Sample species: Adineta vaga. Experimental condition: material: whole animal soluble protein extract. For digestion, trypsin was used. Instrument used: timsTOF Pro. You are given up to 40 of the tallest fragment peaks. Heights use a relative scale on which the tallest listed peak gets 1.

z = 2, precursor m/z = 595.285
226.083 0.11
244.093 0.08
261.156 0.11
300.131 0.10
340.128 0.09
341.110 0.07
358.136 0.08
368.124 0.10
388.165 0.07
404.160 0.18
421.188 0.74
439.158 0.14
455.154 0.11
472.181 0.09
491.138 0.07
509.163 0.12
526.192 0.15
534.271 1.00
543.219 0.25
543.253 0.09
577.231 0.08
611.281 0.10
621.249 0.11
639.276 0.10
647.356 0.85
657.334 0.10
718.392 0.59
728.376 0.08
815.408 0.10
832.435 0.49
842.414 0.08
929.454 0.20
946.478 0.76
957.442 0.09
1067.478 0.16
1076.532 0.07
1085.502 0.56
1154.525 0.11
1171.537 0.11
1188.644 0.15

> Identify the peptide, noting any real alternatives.
NENNALLC(cam)NK (confidence 99%)

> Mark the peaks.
{"b2-18": 226.083, "b2": 244.093, "y2": 261.156, "internal NNA": 300.131, "b3-18": 340.128, "b3-17": 341.110, "b3": 358.136, "internal LC(cam)N": 388.165, "y3-17": 404.160, "y3": 421.188, "b4-17": 455.154, "b4": 472.181, "b5-17": 526.192, "y4": 534.271, "b5": 543.219, "b6-17": 639.276, "y5": 647.356, "y6": 718.392, "y7-17": 815.408, "y7": 832.435, "y8-17": 929.454, "y8": 946.478}

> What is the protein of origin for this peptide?
Uncharacterized protein (EDS130_LOCUS14747, A0A813W051, Adineta ricciae), residues 102 to 111 (other genes whose proteins hold it: 1).